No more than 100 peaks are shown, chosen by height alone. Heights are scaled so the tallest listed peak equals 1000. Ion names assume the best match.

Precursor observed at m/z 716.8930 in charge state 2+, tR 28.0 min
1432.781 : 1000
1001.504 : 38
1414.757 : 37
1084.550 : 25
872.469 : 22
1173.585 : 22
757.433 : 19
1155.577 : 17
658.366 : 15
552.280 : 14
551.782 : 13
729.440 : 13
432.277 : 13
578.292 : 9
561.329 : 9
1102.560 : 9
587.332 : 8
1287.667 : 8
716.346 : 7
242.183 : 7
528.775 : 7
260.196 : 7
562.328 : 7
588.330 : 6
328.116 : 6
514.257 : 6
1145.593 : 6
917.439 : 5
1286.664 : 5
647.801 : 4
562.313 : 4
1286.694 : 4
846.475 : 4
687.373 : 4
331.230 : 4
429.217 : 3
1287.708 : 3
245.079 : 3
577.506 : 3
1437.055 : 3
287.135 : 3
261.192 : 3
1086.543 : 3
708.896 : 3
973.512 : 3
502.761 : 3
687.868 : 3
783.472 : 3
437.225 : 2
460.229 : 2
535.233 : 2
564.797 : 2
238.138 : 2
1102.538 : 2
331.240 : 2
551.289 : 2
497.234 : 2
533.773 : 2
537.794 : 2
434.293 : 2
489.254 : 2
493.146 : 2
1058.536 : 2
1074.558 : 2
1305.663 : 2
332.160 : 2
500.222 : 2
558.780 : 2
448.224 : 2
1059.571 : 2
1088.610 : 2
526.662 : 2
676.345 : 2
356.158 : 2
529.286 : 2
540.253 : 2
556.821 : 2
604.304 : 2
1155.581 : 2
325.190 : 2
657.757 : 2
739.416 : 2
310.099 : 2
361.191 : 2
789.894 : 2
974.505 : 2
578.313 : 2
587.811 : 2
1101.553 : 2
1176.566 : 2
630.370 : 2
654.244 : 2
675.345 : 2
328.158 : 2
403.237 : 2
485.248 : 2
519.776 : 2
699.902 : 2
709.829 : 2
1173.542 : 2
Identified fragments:
m/z 260.20: y2 +LK
m/z 331.23: y3 +A
m/z 432.28: y4 +T
m/z 561.33: y5 +E
m/z 676.35: y6 +D
m/z 587.33: b5
m/z 658.37: b6 +A
m/z 757.43: b7 +V
m/z 872.47: b8 +D
m/z 1001.50: b9 +E
m/z 1102.56: b10 +T
m/z 551.78: b10++
m/z 1173.59: b11 +A
m/z 1286.66: b12 +L
m/z 739.42: b7-H2O
m/z 1084.55: b10-H2O
m/z 1155.58: b11-H2O
m/z 578.29: b11-H2O++
m/z 630.37: a6
m/z 729.44: a7
m/z 973.51: a9
m/z 1074.56: a10
m/z 1145.59: a11
m/z 1432.78: precursor
m/z 552.28: b10++ 13C
m/z 588.33: b5 13C
Candidates: {"RPYAVAVDETALK": 0.90}
Elemental formula: C64H105N17O20 | Mass error: -0.5 ppm | Explained intensity: 84% | Bonds covered: 8 of 12 | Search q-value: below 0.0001 | Species: Caulobacter vibrioides | Order not shown by the fragments: R1-V5

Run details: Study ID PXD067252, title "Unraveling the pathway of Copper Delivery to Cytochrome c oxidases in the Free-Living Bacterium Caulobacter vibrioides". Species: Caulobacter vibrioides NA1000. Experimental condition: strain: NA1000; material: whole cells. Protease used: trypsin. Analysis was carried out on timsTOF Pro.